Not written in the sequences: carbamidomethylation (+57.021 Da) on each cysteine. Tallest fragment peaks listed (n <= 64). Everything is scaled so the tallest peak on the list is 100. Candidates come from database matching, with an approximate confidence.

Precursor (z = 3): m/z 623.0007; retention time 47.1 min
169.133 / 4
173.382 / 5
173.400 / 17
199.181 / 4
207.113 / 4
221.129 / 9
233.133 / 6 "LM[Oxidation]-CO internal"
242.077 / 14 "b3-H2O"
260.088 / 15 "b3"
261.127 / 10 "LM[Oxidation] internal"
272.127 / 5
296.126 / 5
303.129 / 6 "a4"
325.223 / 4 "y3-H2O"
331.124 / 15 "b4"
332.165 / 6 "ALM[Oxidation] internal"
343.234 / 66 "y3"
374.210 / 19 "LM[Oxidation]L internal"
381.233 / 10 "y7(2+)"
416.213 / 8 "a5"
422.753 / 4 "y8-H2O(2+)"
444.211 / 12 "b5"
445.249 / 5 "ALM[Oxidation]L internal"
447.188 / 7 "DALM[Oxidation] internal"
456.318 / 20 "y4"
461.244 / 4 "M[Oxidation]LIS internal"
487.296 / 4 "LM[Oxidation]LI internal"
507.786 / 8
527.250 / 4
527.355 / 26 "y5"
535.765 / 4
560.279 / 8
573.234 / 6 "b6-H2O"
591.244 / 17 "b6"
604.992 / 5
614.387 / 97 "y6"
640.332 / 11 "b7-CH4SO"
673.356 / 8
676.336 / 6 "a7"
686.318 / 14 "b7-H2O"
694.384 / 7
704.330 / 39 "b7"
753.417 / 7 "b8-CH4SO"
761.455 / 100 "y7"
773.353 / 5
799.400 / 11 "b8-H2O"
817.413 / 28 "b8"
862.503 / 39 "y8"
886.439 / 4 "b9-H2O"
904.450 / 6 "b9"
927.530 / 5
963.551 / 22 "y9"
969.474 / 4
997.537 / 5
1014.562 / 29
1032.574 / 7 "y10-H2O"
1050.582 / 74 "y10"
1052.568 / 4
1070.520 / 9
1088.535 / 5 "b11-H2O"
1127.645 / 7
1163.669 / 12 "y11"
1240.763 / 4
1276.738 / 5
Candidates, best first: {"GSDALM[Oxidation]LISTTFSALPVK": 0.99}
Calculated monoisotopic mass: 1865.9809 Da
Intensity explained: 81%
Bonds covered: 13 of 17
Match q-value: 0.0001
Protein match: Lipoprotein LpqB (FEAC_19450, A0A0D8FST7)

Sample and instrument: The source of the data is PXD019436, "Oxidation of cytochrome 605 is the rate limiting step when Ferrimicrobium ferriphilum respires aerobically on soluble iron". Sampled organism(s): Ferrimicrobium acidiphilum DSM 19497. Sample details: run type: fraction series; strain: DSM 19497; material: cells; fraction: basic reverse phase fraction 05. The peptides come from proteins digested with trypsin. The fragmentation method was HCD, and the measurements were made on Orbitrap Fusion.